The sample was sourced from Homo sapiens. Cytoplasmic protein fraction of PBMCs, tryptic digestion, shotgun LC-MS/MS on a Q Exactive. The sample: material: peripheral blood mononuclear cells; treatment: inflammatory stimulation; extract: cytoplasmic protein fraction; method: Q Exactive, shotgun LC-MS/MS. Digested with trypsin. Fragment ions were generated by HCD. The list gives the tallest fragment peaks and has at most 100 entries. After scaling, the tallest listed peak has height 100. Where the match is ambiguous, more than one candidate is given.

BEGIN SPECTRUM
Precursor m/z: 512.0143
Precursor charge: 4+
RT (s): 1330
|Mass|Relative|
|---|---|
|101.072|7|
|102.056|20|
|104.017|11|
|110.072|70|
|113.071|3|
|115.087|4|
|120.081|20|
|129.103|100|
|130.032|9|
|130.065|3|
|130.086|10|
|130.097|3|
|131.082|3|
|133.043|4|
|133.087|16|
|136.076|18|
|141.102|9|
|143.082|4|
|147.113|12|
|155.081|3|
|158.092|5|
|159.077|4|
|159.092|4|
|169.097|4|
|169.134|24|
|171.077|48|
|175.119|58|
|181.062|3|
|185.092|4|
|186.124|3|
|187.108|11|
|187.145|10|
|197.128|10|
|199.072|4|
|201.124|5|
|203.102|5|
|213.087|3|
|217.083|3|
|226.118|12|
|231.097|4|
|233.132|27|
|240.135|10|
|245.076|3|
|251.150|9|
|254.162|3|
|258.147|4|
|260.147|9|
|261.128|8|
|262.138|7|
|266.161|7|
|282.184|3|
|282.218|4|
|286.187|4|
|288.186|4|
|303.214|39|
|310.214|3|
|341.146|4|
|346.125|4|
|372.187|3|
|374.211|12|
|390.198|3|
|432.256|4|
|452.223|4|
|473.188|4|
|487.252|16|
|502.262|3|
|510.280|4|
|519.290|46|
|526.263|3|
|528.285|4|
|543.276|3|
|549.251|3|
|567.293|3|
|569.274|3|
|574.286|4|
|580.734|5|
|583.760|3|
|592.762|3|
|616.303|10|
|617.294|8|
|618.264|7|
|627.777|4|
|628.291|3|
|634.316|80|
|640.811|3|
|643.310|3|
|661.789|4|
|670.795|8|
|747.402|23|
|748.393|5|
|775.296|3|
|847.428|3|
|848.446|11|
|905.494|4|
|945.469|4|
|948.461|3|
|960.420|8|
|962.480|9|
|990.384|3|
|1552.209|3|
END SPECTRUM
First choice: M(+15.99)LIHKTEDVNTLDSEKR
P(correct): 99%
Chemical formula: C85H145N25O31S | Mass error: +1.1 ppm | Intensity explained: 50% | Backbone bonds with an ion: 10 of 16 | Protein match: Serine/threonine-protein phosphatase 6 regulatory ankyrin repeat subunit B (ANKRD44, Q8N8A2) | Observed mass: 2044.028 Da | Stretches of unproven order: M1-L2, H4-V9
Peak labels: 634.316 = y5, 110.072 = H immonium, 175.119 = y1, 519.290 = y4, 303.214 = y2, 233.132 = a2, 747.402 = y6, 102.056 = E immonium, 374.211 = b3, 848.446 = y7, 197.128 = b2-64, 616.303 = y5-18, 240.135 = int(EK-18), 251.150 = int(IH), 962.480 = y8, 260.147 = y4^2+, 617.294 = y5-17, 261.128 = b2, 266.161 = int(HK), 203.102 = int(TE-28), 158.092 = y1-17, 346.125 = int(TED), 432.256 = y3, 199.072 = int(SE-18), 945.469 = y8-17, 231.097 = int(TE), 286.187 = y2-17, 258.147 = int(EK), 310.214 = b3-64, 502.262 = y4-17, 213.087 = int(TE-18), 217.083 = int(SE), 245.076 = int(ED)